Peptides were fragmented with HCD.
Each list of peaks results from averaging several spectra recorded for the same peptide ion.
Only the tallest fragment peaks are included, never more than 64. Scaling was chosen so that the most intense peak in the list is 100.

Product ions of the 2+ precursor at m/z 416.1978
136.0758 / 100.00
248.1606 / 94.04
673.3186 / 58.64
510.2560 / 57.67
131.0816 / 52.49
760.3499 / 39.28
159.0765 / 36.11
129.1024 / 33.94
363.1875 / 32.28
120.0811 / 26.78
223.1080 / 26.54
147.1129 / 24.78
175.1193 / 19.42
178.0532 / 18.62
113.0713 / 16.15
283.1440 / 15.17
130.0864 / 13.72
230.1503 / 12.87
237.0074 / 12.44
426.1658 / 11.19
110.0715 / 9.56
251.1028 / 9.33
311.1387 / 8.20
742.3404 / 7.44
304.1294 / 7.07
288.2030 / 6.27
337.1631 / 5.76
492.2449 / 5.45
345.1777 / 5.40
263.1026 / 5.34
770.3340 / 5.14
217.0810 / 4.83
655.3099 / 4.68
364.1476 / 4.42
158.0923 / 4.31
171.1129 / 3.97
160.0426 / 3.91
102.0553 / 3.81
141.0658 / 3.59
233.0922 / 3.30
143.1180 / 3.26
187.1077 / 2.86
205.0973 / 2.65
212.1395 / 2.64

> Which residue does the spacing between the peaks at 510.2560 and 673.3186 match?
Delta = 163.0626; match: tyrosine (Y) (residue mass 163.0633).

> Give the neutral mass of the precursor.
830.381 Da; that is (m/z − 1.00728) times 2.

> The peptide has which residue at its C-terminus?
Residue: lysine (K).

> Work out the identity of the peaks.
m/z 120.0811: imm. F
m/z 129.1024: y1-H2O
m/z 130.0864: y1-NH3
m/z 131.0816: a2
m/z 136.0758: imm. Y
m/z 141.0658: b2-H2O
m/z 147.1129: y1
m/z 159.0765: b2
m/z 217.0810: int DT
m/z 223.1080: int SY-CO
m/z 230.1503: y2-H2O
m/z 233.0922: int SY-H2O
m/z 248.1606: y2
m/z 251.1028: int SY
m/z 263.1026: int FD
m/z 283.1440: int YF-CO
m/z 304.1294: b3-H2O
m/z 311.1387: int YF
m/z 337.1631: y5++
m/z 345.1777: y3-H2O
m/z 363.1875: y3
m/z 364.1476: int FDT
m/z 426.1658: int YFD
m/z 492.2449: y4-H2O
m/z 510.2560: y4
m/z 655.3099: y5-H2O
m/z 673.3186: y5
m/z 742.3404: y6-H2O
m/z 760.3499: y6

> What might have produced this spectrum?
ASYFDTK
Estimated confidence: near certain